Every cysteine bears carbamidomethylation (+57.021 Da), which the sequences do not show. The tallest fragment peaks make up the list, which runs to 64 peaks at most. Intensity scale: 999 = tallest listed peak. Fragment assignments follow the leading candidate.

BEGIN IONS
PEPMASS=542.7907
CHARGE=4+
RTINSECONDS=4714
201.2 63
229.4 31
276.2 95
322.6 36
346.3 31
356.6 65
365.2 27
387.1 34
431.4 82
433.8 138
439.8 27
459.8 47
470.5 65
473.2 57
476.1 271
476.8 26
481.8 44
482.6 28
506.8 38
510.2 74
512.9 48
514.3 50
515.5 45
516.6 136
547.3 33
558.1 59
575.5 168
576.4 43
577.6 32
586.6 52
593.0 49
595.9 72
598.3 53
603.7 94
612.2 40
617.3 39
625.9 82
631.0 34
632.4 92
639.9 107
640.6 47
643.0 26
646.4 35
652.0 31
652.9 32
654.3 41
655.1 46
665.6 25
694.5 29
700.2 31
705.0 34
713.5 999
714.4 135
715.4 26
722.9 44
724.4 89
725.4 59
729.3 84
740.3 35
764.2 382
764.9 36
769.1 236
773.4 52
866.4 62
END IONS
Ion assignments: none made
What it could be: no reliable match
Precursor neutral mass: 2167.134 Da

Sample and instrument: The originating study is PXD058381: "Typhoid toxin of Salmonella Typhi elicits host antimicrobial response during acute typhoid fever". The sample was obtained from Homo sapiens. Sample conditions: material: blood plasma, immunodepleted of 14 abundant proteins. Protease used: trypsin. How were the spectra acquired? On LTQ Orbitrap Elite, using CID. Fragment masses are of low resolution, good to about 0.5 m/z.